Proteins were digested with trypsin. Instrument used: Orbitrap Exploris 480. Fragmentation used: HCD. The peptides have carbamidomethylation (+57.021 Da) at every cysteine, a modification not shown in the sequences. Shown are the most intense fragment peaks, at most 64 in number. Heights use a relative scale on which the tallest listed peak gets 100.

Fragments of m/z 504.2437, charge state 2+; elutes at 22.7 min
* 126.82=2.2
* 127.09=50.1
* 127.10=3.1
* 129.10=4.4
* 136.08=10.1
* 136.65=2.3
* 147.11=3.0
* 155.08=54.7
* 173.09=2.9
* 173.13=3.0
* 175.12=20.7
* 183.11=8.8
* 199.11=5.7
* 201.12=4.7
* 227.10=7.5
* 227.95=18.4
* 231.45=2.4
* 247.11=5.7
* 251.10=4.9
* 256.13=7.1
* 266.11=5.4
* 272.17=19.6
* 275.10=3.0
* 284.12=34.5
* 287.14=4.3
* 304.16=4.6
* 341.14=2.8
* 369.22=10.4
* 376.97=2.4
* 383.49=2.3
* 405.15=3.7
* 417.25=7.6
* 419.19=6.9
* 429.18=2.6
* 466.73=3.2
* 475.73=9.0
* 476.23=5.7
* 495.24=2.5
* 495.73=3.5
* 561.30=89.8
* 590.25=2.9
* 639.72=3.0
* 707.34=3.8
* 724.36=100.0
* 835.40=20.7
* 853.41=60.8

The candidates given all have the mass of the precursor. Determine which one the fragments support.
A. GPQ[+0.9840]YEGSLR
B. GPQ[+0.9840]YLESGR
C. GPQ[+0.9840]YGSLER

C, sequence GPQ[+0.9840]YGSLER. b and y ions that find a matching peak: 7 for A, 7 for B and 9 for C.

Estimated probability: 0.99
Peak identities:
mz,ion
127.09,a2
136.08,immonium Y
155.08,b2
173.13,int(SL-CO)
175.12,y1
183.11,int(SL-H2O)
199.11,int(PQ[+0.9840]-CO)
201.12,int(SL)
227.10,int(PQ[+0.9840])
256.13,a3
266.11,b3-H2O
284.12,b3
287.14,y2-NH3
304.16,y2
417.25,y3
429.18,b4-H2O
466.73,y8-H2O(2+)
475.73,y8(2+)
495.24,p-H2O(2+)
495.73,p-NH3(2+)
561.30,y5
707.34,y6-NH3
724.36,y6
835.40,y7-H2O
853.41,y7